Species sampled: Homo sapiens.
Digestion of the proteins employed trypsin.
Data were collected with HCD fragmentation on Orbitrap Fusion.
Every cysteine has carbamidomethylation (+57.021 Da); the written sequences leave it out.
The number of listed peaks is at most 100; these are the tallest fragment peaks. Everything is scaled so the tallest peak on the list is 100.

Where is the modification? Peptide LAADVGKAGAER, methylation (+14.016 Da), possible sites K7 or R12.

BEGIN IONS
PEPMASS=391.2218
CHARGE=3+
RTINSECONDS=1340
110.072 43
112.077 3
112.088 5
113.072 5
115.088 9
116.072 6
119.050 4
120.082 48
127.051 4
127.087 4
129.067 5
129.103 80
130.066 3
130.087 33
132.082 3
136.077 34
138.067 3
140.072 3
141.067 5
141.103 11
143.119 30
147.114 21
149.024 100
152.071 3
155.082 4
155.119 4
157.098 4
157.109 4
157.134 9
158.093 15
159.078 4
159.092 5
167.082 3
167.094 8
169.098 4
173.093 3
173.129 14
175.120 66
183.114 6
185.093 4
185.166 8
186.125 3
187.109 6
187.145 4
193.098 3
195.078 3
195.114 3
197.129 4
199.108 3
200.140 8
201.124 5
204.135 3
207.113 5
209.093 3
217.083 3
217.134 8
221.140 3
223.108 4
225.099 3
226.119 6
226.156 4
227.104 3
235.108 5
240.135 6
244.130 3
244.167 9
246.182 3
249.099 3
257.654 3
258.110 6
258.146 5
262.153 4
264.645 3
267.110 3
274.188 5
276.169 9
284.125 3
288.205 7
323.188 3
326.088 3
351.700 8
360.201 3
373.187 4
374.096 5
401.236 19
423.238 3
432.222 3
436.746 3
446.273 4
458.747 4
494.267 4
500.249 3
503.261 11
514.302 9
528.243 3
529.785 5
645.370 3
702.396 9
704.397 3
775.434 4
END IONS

LAADVGK[Methyl]AGAER, with K7 as the site. When tested against y1 at 175.120, y4 at 432.222 and y5 at 503.261, the placement at K7 holds and the placement at R12 does not.

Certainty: high
Interpreted peaks:
mz,ion
112.088,immonium R-NH3
157.109,y1-H2O
157.134,a2
158.093,y1-NH3
175.120,y1
323.188,y6^2+
351.700,y7^2+
401.236,y8^2+
432.222,y4
458.747,y9^2+
494.267,y10^2+
503.261,y5
529.785,y11^2+
645.370,y6
702.396,y7